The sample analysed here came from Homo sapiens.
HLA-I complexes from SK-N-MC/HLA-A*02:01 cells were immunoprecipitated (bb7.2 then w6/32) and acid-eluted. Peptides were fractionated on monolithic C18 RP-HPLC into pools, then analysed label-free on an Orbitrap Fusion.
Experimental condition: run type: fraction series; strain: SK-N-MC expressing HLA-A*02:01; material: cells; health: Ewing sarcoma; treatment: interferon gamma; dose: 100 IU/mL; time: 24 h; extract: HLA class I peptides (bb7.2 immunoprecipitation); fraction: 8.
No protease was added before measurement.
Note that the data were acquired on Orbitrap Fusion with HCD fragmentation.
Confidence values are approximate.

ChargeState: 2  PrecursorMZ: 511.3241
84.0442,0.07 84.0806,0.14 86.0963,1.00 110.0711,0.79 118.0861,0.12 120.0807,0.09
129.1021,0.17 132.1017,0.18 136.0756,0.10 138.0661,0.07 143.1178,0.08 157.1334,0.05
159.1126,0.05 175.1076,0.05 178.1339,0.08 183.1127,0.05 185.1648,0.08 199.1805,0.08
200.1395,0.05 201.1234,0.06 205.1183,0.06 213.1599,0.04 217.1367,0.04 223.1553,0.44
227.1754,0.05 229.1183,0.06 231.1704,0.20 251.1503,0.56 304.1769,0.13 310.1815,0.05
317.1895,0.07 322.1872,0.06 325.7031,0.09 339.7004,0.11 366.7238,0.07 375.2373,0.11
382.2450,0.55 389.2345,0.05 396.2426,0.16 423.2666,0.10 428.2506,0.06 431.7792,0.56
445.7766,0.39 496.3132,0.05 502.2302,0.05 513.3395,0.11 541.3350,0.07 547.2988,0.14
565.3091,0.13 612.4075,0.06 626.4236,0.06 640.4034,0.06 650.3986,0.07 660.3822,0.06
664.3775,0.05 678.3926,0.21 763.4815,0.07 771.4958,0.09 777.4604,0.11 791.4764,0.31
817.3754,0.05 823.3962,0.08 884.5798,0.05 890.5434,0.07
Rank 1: HLAKDLLVL, 0.99
Theoretical neutral mass: 1020.6332 Da
Mass error: +0.5 ppm
Matched intensity: 62%
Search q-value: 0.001
Protein: Condensin complex subunit 3 (NCAPG, Q9BPX3)
Residues: 862-870
Observed mass: 1020.634 Da
Order taken from the database: K4-D5
Fragment annotation: y1 132.10, y2 231.17, y7 771.50, y8 884.58, b2 251.15, b3 322.19, b5 565.31, b6 678.39, b6(2+) 339.70, b7 791.48, b7(2+) 396.24, b8 890.54, b8(2+) 445.78, y2-18 213.16, b3-18 304.18, b5-18 547.30, b6-18 660.38, a2 223.16, a6 650.40, a7 763.48, LL-28 internal 199.18, AK internal 200.14, DL-28 internal 201.12, LL internal 227.18, DL internal 229.12, LAKD internal 428.25, imm(K-17) 84.08, imm(L/I) 86.10, imm(H) 110.07